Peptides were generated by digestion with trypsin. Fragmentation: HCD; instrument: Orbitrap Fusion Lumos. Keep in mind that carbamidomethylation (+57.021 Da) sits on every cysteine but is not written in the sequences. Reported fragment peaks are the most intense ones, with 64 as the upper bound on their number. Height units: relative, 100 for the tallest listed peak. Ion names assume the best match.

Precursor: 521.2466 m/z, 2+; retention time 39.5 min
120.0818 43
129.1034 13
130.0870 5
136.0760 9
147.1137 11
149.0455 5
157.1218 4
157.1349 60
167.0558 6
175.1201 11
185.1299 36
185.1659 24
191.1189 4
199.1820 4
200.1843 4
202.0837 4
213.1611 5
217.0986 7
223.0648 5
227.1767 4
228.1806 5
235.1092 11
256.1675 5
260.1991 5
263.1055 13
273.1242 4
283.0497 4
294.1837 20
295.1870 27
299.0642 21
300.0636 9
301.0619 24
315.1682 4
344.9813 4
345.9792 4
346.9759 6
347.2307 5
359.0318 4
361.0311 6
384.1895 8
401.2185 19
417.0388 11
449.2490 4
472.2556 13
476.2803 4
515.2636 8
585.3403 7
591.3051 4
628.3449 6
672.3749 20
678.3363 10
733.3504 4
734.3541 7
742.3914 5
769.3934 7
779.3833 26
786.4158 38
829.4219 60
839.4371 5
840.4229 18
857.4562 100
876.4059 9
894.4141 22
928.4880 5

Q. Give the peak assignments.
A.
147.1137,y1
260.1991,y2
347.2307,y3
476.2803,y4
591.3051,y5
678.3363,y6
779.3833,y7
894.4141,y8
263.1055,b2
129.1034,y1-H2O
130.0870,y1-NH3
876.4059,y8-H2O
235.1092,a2
120.0818,F immonium

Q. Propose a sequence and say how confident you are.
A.
* FDTSDESLK (near certain, 99%)

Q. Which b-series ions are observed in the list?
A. b2.

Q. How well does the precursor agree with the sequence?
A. That is an error of +11.9 ppm, since the calculated m/z is 521.2404.

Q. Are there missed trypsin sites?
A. No site was missed.